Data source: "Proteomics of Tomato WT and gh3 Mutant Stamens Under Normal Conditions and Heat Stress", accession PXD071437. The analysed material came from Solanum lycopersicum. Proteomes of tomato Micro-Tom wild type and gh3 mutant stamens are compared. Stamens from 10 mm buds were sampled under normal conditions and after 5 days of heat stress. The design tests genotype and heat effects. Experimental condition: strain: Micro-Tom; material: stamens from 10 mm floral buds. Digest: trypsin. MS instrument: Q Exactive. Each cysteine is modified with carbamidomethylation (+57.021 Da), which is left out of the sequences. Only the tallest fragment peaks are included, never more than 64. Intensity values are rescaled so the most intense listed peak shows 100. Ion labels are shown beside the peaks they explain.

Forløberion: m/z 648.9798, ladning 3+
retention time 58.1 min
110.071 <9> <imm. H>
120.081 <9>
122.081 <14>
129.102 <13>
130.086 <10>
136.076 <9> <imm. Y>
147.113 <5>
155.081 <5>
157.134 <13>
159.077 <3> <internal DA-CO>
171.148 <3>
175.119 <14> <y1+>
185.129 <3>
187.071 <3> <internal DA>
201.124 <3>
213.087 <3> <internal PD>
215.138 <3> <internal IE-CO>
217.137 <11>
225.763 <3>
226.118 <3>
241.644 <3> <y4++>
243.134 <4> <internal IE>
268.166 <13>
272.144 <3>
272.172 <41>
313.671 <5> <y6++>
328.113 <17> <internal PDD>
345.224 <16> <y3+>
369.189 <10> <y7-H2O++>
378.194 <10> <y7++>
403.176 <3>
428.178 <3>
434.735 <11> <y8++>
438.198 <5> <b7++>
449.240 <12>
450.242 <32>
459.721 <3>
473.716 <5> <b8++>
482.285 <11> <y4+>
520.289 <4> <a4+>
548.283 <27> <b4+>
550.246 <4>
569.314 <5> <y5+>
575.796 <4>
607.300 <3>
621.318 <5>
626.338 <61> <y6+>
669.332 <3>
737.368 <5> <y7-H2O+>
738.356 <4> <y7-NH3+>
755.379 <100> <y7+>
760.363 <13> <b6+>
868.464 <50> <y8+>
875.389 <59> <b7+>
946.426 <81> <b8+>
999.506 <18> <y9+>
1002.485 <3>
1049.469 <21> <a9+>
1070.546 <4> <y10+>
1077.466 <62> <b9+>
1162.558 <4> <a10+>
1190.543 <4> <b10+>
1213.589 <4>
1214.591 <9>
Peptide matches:
1. DRYIPDDAMIEGSHGLR (0.99)
Modified residues: none
Chemical formula: C82H129N25O28S
Calculated mass: 1943.9160 Da
Precursor mass error: +0.8 ppm
From protein: Beta-fructofuranosidase (A0A3Q7IMP2)
Residues: 287-303
Precursor neutral mass: 1943.918 Da
Order not shown by the fragments: D1-I4, P5-D6, G15-L16